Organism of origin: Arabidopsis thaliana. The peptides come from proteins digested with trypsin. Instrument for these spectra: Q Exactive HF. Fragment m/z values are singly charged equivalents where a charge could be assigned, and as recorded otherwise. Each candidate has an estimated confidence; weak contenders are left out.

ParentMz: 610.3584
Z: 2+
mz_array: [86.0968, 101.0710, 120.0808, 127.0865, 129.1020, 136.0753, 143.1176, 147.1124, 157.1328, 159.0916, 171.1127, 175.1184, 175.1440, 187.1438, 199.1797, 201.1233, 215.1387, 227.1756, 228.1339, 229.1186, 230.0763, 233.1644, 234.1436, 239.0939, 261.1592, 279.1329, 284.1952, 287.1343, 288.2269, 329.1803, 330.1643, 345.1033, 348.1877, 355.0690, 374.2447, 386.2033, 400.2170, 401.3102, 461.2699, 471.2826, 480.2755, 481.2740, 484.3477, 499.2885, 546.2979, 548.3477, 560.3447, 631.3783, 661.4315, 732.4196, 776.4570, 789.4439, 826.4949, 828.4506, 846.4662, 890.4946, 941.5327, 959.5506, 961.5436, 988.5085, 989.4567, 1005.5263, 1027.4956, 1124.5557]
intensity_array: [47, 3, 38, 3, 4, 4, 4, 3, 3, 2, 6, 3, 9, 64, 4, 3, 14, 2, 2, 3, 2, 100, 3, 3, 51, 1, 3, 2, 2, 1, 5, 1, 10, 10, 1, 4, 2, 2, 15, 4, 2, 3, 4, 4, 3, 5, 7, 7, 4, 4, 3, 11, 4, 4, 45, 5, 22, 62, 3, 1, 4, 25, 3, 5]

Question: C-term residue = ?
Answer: That is lysine (K).

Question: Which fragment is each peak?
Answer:
y1+ +K	147.1124
y2+ +S	234.1436
y3+ +N	348.1877
y4+ +L	461.2699
y5+ +V	560.3447
y6+ +A	631.3783
y7+ +T	732.4196
y8+ +G	789.4439
y9+ +G	846.4662
y10+ +L	959.5506
y10++	480.2755
b2+ +FI	261.1592
b3+ +L	374.2447
y1-H2O+	129.1020
y9-H2O+	828.4506
y10-H2O+	941.5327
a2+	233.1644
int LG-CO	143.1176
int LG	171.1127
int IL-CO	199.1797
int IL	227.1756
int LN	228.1339
int ILG	284.1952
int GGTA	287.1343
int LGGT	329.1803
imm(L/I)	86.0968
imm(F)	120.0808

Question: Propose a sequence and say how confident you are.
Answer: FILGGTAVLNSK
Assignment confidence: 0.99

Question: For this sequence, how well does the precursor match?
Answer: Calculation gives m/z 610.3559, hence an error of +4.1 ppm.